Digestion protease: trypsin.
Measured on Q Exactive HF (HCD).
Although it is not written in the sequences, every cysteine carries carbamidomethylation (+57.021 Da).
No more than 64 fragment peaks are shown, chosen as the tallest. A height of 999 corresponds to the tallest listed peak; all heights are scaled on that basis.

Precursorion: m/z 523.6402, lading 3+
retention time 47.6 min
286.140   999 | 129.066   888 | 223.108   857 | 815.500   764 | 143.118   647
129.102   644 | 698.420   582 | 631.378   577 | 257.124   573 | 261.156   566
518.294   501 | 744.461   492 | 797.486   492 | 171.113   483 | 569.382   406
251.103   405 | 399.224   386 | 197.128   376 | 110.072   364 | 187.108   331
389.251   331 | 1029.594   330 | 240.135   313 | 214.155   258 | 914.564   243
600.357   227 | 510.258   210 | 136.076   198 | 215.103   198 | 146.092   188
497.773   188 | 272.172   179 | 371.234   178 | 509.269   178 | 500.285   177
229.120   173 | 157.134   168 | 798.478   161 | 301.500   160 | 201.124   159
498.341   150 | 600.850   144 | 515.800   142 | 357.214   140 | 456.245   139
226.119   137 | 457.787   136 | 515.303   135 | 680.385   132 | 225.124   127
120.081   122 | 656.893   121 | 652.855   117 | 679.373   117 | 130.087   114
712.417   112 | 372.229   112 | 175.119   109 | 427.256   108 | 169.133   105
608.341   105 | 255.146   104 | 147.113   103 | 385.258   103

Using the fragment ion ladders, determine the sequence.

The neutral mass of the precursor (m/z 523.6402, 3+) is 1567.899 Da.

y series, C-terminal residue first, counted from water plus a proton (19.018):
y1 147.113: +128.095 = K
y2 261.156: +114.043 = N
y3 389.251: +128.095 = K
y4 518.294: +129.043 = E
y5 631.378: +113.084 = L/I
y6 744.461: +113.083 = L/I
y7 815.500: +71.039 = A
y8 914.564: +99.064 = V
y9 1029.594: +115.030 = D
Last y -> MH+ (whole peptide): 539.31 = a stretch of undetermined residues

b ladder, read from the N-terminal end, beginning with a proton (1.007):
b(n) 129.066: +128.059 = a mass that would fit Q, or A + G
b(n) 257.124: +128.058 = Q

Joining the ladders at b 257.124 and y 1029.594: 283.20 = a stretch of undetermined residues

Partial sequence: {128.059}Q{283.20}DVALLEKNK. L is written for L/I.

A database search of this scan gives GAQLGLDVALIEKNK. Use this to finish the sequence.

128.059 = GA (calculated 128.059)
283.20 = LGL (calculated 283.190)
Peptide mass: 1567.893 Da (calculated).

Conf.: 99%
Peak annotations: b2 (129.066) | y1-18 (129.102) | y1-17 (130.087) | y1 (147.113) | b3 (257.124) | y2 (261.156) | internal GLD (286.140) | y3 (389.251) | internal LGLD (399.224) | internal ALIE (427.256) | y8(2+) (457.787) | y4-18 (500.285) | y9(2+) (515.303) | y9(2+)+i (515.800) | y4 (518.294) | y11(2+) (600.357) | y5 (631.378) | y12(2+) (656.893) | y13-17(2+) (712.417) | y6 (744.461) | y7-18 (797.486) | y7-17 (798.478) | y7 (815.500) | y8 (914.564) | y9 (1029.594)